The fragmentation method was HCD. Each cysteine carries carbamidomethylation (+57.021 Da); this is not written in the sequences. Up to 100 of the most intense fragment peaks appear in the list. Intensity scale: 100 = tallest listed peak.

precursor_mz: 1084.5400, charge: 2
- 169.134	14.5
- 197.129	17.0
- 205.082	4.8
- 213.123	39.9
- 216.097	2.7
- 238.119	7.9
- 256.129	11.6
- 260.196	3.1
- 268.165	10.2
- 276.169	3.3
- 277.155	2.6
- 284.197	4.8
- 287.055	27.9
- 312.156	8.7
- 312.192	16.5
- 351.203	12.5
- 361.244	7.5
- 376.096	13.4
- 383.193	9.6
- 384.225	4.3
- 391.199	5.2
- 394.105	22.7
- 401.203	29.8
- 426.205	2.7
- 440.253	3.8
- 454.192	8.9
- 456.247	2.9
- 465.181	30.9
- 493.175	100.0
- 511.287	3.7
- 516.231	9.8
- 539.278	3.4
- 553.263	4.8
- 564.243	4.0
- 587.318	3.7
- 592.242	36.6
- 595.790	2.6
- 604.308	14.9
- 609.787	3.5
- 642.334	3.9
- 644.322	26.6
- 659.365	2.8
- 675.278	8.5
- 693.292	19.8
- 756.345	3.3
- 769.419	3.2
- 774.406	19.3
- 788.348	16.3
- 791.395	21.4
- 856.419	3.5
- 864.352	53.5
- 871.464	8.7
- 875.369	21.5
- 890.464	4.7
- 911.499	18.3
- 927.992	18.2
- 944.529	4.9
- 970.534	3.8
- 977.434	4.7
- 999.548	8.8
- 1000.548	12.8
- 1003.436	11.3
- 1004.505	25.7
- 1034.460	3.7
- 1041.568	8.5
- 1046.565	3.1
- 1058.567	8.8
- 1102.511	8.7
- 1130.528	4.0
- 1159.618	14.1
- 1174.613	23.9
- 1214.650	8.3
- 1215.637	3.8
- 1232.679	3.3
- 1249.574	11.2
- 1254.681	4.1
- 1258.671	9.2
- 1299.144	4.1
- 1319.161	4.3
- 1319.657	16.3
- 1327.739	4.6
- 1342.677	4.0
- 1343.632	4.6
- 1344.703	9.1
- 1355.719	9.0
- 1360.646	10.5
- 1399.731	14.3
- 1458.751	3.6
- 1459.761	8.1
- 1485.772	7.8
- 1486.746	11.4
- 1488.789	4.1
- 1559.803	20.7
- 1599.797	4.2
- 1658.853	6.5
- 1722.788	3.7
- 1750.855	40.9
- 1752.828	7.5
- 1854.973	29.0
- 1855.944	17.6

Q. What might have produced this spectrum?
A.
- CSYVVTNGLGINVFKDPVAD (99%)

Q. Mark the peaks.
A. 205.082 y2; 268.165 internal PVA; 284.197 internal LGI; 312.156 internal DPV; 383.193 y4-H2O; 384.225 internal GINV; 391.199 internal FKD; 401.203 y4; 440.253 internal KDPV; 516.231 y5; 644.322 y6; 791.395 y7; 864.352 b8-NH3; 890.464 y8; 977.434 b9-NH3; 1004.505 y9; 1034.460 b10-NH3; 1174.613 y11; 1344.703 y13; 1360.646 b13-NH3; 1458.751 y14; 1559.803 y15; 1658.853 y16; 1750.855 b16-NH3

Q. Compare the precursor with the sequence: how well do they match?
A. Computed m/z 1084.5383, giving +1.6 ppm error.